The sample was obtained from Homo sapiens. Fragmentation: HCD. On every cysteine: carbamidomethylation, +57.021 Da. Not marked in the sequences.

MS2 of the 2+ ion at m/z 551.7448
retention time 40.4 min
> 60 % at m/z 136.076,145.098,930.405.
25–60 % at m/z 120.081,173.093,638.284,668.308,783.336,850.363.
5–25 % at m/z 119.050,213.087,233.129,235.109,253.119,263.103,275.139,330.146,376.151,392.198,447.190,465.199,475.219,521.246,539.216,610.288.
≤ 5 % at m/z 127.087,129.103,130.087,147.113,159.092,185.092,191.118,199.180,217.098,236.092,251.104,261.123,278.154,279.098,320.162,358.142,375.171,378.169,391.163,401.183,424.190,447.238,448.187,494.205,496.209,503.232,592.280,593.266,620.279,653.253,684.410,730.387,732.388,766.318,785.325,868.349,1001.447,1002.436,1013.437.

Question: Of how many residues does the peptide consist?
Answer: 9 residues.

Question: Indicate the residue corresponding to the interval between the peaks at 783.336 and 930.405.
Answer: Gap 147.069: phenylalanine (F), residue mass 147.068.

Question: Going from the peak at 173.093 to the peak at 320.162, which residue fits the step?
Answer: They sit 147.069 apart, and that matches phenylalanine (F) (residue mass 147.068).

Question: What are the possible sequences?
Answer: TAFDFENMK (strong)

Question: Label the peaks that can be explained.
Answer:
120.08 imm(F)
129.10 y1-H2O
130.09 y1-NH3
145.10 a2
147.11 y1
173.09 b2
235.11 int FD-CO
261.12 y4(2+)
263.10 int FD
278.15 y2
320.16 b3
375.17 y3-NH3
391.16 int FEN
392.20 y3
503.23 y4-H2O
521.25 y4
539.22 int FDFE
668.31 y5
766.32 y6-NH3
783.34 y6
930.41 y7
1001.45 y8

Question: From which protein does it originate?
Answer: Rab GDP dissociation inhibitor alpha (GDI1, P31150), residues 427 to 435.

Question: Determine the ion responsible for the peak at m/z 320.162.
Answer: The ion b3 accounts for m/z 320.162: the first 3 residues (TAF), charge 1+.